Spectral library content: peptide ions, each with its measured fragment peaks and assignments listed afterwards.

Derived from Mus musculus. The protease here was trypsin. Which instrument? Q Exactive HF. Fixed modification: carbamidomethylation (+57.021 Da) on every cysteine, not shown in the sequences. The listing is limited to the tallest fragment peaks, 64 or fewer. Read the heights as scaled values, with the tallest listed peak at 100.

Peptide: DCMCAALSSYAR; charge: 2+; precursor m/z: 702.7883
1. 101.12 11
2. 102.05 7
3. 104.05 28 = immonium M
4. 110.07 9
5. 115.05 4
6. 120.08 15
7. 129.10 46
8. 133.06 68
9. 136.08 41 = immonium Y
10. 147.09 14
11. 149.07 6
12. 159.08 7
13. 175.12 16 = y1
14. 177.11 4
15. 187.11 5
16. 197.13 5
17. 199.18 6
18. 201.12 10 = int(LS)
19. 219.12 5
20. 235.11 5 = int(YA)
21. 240.10 7
22. 246.15 7 = y2
23. 248.07 14 = a2
24. 249.16 4
25. 259.04 11
26. 276.06 100 = b2
27. 292.08 11 = int(CM)
28. 301.90 8
29. 303.11 5 = int(CAA)
30. 316.09 23
31. 326.79 5
32. 351.20 6
33. 375.17 6
34. 389.09 5 = b3-18
35. 403.16 11
36. 407.10 14 = b3
37. 409.22 6 = y3
38. 416.12 5
39. 424.13 7
40. 445.24 9
41. 450.14 4
42. 476.13 7
43. 496.25 20 = y4
44. 565.10 5
45. 583.28 62 = y5
46. 585.65 5
47. 616.37 6
48. 631.69 8
49. 638.40 7
50. 696.37 56 = y6
51. 709.20 7 = b6
52. 767.40 73 = y7
53. 838.44 82 = y8
54. 908.48 8
55. 980.48 6 = y9-18
56. 998.47 95 = y9
57. 1129.51 52 = y10
58. 1130.50 16
59. 1213.55 5
60. 1234.60 6
61. 1302.31 5
Confidence: very high